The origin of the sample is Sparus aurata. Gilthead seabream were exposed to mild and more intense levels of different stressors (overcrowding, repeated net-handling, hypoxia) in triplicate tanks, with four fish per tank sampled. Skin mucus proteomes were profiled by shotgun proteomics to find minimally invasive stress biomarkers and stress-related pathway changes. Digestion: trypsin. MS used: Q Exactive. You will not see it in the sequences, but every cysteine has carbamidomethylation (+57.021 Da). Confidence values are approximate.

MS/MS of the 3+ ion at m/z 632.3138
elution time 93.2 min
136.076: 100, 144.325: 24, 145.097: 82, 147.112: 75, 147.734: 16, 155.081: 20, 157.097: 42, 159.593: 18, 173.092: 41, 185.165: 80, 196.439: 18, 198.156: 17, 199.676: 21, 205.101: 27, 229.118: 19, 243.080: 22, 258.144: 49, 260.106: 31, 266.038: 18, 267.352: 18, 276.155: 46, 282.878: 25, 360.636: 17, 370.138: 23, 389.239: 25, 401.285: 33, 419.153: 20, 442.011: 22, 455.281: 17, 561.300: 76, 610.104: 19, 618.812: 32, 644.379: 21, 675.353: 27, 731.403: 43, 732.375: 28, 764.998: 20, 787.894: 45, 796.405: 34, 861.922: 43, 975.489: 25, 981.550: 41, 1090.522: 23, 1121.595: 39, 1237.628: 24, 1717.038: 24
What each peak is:
136.076 → Y immonium
145.097 → a2
561.300 → y9++
147.112 → y1
258.144 → y2-H2O
276.155 → y2
787.894 → y13-NH3++
861.922 → y14++
173.092 → b2
1121.595 → y9
796.405 → y13++
618.812 → y10++
260.106 → int. MQ
732.375 → y12++
675.353 → y11++
389.239 → y3
155.081 → b2-H2O
229.118 → int. LN[+0.9840]
Matches: {"ATMQNLN[+0.9840]DRLANYLEK": "99%"}
Formula: C80H131N23O28S | Calculated mass: 1893.9255 Da | Intensity explained: 53% | Source protein: Keratin 15 (krt94, A0A671TYG0)